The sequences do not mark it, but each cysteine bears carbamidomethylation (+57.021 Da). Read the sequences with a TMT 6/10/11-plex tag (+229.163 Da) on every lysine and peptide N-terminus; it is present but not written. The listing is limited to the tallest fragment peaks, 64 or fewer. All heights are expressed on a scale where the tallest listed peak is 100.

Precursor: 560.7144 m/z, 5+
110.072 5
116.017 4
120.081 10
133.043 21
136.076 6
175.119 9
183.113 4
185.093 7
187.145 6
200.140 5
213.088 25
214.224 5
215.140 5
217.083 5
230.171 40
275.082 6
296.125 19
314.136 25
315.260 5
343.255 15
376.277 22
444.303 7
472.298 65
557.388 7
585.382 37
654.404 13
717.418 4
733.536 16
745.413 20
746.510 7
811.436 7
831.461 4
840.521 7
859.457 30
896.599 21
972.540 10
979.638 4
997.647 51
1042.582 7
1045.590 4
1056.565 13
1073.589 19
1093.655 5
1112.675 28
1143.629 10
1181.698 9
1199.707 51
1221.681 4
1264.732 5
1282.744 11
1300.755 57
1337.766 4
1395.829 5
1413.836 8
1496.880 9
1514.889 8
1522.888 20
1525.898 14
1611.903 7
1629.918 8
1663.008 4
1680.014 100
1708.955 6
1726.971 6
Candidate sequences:
1. LEICNLTPDTLTSDTYKK (very high, 99%)
Mods: only the fixed ones
Bond coverage: 17 of 17
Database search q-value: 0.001
Precursor neutral mass: 2798.536 Da
Peaks accounted for:
* 472.298 = b2
* 1300.755 = y7
* 1199.707 = y6
* 997.647 = y4
* 230.171 = whole tag
* 585.382 = b3
* 859.457 = b5
* 1112.675 = y5
* 213.088 = internal-PD
* 314.136 = internal-TPD
* 376.277 = y1
* 896.599 = y3
* 133.043 = immonium C(cam)
* 745.413 = b4
* 296.125 = internal-TPD-H2O
* 1073.589 = b7
* 733.536 = y2
* 343.255 = b1
* 1056.565 = b7-NH3
* 1282.744 = y7-H2O
* 972.540 = b6
* 1496.880 = y9-H2O
* 1181.698 = y6-H2O
* 1514.889 = y9
* 1629.918 = y10
* 1413.836 = y8
* 185.093 = internal-PD-CO
* 1611.903 = y10-H2O
* 444.303 = a2
* 557.388 = a3
* 1708.955 = y11-H2O
* 187.145 = internal-LT-CO
* 136.076 = immonium Y
* 1726.971 = y11
* 275.082 = internal-CN
* 215.140 = internal-LT
* 1395.829 = y8-H2O
* 315.260 = a1
* 217.083 = internal-DT
* 1045.590 = a7
* 979.638 = y4-H2O
* 717.418 = a4
* 831.461 = a5

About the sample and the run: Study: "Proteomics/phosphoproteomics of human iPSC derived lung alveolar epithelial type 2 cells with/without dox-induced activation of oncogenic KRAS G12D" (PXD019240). The biological source of the sample is Homo sapiens. Recorded for this sample: strain: iPSC line with NKX2-1 GFP and SFTPC tdTomato reporters; material: iPSC-derived alveolar epithelial type 2 cells; genotype: doxycycline-inducible KRAS G12D in AAVS1; extract: whole proteome; tmt mix: doxycycline vs vehicle. Digestion of the proteins employed trypsin. Spectra from Q Exactive HF-X. Fragment peaks have been charge-reduced to 1+ wherever their charge could be determined.